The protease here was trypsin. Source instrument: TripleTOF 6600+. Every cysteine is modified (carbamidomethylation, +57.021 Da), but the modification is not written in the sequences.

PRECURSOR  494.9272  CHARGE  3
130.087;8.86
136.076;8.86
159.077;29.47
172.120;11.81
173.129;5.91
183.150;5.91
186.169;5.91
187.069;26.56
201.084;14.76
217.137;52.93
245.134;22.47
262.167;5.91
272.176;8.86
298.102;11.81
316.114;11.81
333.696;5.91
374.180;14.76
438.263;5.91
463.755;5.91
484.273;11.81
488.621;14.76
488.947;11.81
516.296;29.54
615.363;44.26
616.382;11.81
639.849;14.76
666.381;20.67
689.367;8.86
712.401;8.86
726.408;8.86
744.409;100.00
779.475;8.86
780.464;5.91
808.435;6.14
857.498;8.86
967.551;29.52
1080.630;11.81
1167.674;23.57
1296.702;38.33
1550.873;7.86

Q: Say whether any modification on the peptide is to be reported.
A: No modification to report.

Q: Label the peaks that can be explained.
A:
438.263 y3+ +YKK
666.381 y5+ +LD
333.696 y5++
779.475 y6+ +I
967.551 y8+ +ST
484.273 y8++
1080.630 y9+ +L
1167.674 y10+ +S
1296.702 y11+ +E
187.069 b2+ +DA
316.114 b3+ +E
130.087 y1-NH3+
639.849 y11-H2O++
298.102 b3-H2O+
159.077 a2+
136.076 immonium Y

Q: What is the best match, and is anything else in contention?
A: DAESLSTILDYKK (prob. 99%)

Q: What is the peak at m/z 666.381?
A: The peak at m/z 666.381 belongs to y5+, i.e. the last 5 residues (LDYKK), charge 1+.

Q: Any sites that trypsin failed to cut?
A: Count: 1. Location: after K12.

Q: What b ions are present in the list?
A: b2 and b3.

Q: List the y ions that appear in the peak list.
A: y3, y5, y6, y8, y9, y10 and y11.